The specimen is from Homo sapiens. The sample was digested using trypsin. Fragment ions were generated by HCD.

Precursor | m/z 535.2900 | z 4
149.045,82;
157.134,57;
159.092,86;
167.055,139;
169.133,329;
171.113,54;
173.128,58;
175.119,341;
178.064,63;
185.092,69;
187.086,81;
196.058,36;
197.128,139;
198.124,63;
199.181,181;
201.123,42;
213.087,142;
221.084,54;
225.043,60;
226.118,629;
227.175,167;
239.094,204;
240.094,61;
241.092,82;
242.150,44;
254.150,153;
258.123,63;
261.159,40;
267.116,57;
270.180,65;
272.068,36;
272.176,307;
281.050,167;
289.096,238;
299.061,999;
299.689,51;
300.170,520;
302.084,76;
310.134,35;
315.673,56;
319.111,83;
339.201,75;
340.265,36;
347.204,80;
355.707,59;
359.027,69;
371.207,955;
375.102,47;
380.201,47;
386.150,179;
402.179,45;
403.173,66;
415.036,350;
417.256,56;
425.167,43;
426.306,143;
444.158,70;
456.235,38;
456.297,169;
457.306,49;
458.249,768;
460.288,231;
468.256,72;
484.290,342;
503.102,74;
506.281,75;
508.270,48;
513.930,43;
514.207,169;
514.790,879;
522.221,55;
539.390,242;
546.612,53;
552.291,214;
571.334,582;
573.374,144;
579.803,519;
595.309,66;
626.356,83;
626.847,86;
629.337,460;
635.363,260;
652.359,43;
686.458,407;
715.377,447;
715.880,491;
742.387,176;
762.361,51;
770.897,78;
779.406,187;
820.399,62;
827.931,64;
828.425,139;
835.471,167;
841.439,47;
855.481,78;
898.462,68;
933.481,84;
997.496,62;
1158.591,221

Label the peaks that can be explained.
{"159.092": "immonium W", "175.119": "y1", "270.180": "internal LGV", "272.176": "a2", "300.170": "b2", "339.201": "internal LPQ", "371.207": "b3", "380.201": "y6^2", "386.150": "internal PQC(+57.02)", "402.179": "internal C(+57.02)QL", "456.297": "a4", "458.249": "y8^2", "484.290": "b4", "506.281": "y9-NH3^2", "508.270": "y4-NH3", "514.207": "internal PQC(+57.02)Q", "514.790": "y9^2", "552.291": "y14^3", "571.334": "y10^2", "595.309": "y5-NH3", "626.356": "y11-H2O^2", "626.847": "y11-NH3^2", "635.363": "y11^2", "715.377": "y12^2", "715.880": "y12^2 M+1", "770.897": "y13-NH3^2", "779.406": "y13^2", "827.931": "y14^2", "841.439": "y7-NH3", "898.462": "y8-NH3", "997.496": "b8"}

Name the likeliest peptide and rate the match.
LWALPQC(+57.02)QLLGVFSGHRR
Match confidence: high
Also possible: -

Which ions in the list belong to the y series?
y1, y6, y8, y9, y10, y11, y12, y13 and y14.

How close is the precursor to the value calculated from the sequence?
Calculation gives m/z 535.2915, hence an error of -2.7 ppm.